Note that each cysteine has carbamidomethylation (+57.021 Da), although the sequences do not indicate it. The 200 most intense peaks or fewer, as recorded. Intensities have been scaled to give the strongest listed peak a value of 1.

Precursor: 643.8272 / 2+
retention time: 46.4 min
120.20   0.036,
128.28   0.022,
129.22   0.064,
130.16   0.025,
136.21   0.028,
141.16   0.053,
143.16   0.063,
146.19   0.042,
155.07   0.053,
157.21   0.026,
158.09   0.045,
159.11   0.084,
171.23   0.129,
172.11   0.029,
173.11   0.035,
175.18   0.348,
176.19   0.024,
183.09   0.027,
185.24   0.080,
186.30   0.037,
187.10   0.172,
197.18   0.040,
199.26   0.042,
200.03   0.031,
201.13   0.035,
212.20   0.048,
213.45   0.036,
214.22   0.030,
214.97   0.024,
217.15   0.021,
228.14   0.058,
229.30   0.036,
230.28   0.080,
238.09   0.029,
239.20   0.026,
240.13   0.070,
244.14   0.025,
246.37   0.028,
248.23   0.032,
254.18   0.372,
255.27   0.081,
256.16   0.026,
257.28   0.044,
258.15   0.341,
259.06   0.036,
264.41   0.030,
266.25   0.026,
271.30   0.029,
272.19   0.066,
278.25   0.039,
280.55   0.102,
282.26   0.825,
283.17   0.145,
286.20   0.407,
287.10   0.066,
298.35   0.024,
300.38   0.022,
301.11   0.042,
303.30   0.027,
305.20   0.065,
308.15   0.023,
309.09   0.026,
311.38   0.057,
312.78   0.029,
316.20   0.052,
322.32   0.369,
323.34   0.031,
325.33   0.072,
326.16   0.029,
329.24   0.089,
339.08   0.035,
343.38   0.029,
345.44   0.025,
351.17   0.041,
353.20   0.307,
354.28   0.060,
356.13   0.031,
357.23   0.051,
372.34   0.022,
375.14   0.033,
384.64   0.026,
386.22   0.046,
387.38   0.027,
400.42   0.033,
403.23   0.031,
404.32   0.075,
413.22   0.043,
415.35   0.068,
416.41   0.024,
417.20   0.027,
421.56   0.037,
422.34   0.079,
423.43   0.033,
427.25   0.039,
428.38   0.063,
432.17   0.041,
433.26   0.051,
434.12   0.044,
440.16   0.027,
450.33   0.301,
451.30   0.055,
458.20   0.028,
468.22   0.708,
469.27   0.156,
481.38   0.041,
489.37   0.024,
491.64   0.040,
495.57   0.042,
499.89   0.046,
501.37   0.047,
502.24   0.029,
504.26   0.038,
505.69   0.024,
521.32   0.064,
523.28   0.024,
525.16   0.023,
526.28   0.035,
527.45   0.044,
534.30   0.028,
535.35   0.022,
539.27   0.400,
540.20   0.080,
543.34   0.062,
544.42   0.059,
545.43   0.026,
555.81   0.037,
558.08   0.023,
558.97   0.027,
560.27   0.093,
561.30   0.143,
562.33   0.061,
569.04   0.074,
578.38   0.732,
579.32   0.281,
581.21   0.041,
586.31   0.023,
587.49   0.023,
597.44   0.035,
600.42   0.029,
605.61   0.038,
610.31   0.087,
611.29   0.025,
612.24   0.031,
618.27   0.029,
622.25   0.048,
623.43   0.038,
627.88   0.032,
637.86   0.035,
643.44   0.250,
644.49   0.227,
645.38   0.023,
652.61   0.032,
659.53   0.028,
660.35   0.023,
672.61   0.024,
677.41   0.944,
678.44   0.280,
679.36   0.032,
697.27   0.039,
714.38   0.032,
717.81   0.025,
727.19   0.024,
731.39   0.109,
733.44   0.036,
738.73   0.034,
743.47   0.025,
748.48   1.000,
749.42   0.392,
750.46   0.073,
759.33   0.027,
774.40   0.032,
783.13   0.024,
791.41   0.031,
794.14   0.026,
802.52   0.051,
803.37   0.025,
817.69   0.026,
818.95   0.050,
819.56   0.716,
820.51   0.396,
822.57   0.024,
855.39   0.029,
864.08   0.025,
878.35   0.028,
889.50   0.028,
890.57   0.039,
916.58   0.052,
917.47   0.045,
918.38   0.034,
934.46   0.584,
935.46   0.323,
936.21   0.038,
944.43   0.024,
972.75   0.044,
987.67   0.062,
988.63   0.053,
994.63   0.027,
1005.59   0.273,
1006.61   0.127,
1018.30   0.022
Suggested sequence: (-17.03)-QAVADAAVQQFR
Confidence: 99%
Competing matches: nothing close
PTMs: cyclisation to pyroglutamate on the N-terminus
Mass error: -1.3 ppm
Matched intensity: 57%
Bond coverage: 10 of 11
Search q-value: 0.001
Neutral mass: 1285.640 Da
Residues the ladder does not order: Q1-A2
Interpreted peaks:
- 175.18: y1
- 183.09: b2
- 254.18: a3
- 282.26: b3
- 322.32: y2
- 353.20: b4
- 354.28: b4 isotope
- 450.33: y3
- 468.22: b5
- 469.27: b5 isotope
- 521.32: b6-18
- 539.27: b6
- 540.20: b6 isotope
- 560.27: y4-18
- 561.30: y4-17
- 562.33: y4-17 isotope
- 578.38: y4
- 579.32: y4 isotope
- 610.31: b7
- 611.29: b7 isotope
- 677.41: y5
- 678.44: y5 isotope
- 731.39: y6-17
- 748.48: y6
- 749.42: y6 isotope
- 819.56: y7
- 820.51: y7 isotope
- 934.46: y8
- 935.46: y8 isotope
- 1005.59: y9
- 1006.61: y9 isotope

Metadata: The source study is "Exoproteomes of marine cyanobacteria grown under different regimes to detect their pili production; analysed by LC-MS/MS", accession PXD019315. The sample analysed here came from Synechococcus sp. Culture supernatants filtered (0.22 µm) and TCA-precipitated; cell pellets in LDS buffer; short SDS-PAGE, in-gel trypsin digestion; nanoLC (Ultimate 3000) Orbitrap Fusion MS/MS; MaxQuant LFQ. Sample conditions: strain: WH7803; genotype: wild type; medium: ASW medium. Proteolysis was carried out with trypsin. Tandem mass spectra were obtained on Orbitrap Fusion by means of HCD fragmentation. Fragment tolerance: 0.5 m/z.